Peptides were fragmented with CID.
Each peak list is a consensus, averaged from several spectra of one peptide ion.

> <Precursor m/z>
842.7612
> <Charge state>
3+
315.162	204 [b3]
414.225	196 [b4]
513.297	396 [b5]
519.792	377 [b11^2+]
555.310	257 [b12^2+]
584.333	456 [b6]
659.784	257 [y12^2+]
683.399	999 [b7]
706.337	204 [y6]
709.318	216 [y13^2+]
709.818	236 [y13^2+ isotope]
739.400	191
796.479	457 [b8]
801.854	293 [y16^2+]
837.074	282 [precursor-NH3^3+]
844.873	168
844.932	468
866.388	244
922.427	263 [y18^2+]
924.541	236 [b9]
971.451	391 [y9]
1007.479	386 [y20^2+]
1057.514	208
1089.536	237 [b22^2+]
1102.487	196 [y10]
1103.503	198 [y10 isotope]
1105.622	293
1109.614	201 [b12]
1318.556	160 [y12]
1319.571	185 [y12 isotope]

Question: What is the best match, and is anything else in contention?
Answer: KADVVAVLQGGAVSEMGAHDELMAK
Reliability: 0.99